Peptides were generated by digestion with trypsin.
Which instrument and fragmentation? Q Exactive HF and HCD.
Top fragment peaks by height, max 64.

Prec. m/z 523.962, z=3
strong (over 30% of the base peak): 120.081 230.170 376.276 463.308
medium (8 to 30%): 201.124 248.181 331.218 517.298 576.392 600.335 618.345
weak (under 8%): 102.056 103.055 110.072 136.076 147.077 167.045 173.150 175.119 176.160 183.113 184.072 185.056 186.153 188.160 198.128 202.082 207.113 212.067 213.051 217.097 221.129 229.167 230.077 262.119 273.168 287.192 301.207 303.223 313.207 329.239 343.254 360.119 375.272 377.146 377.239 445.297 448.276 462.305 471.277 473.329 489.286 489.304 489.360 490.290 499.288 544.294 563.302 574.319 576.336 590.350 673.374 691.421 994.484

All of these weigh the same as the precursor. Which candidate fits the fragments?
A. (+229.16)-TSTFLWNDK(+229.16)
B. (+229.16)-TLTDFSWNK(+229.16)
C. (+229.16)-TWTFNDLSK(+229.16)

Option C, (+229.16)-TWTFNDLSK(+229.16).

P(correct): 99%
What each peak is:
m/z 376.276: y1
m/z 463.308: y2
m/z 576.392: y3
m/z 691.421: y4
m/z 331.218: b1
m/z 517.298: b2
m/z 618.345: b3
m/z 994.484: b6
m/z 445.297: y2-H2O
m/z 499.288: b2-H2O
m/z 600.335: b3-H2O
m/z 303.223: a1
m/z 489.304: a2
m/z 590.350: a3
m/z 183.113: int LS-H2O
m/z 201.124: int LS
m/z 202.082: int ND-CO
m/z 230.077: int ND
m/z 262.119: int FN
m/z 377.146: int FND
m/z 120.081: immonium F
m/z 230.170: tag ion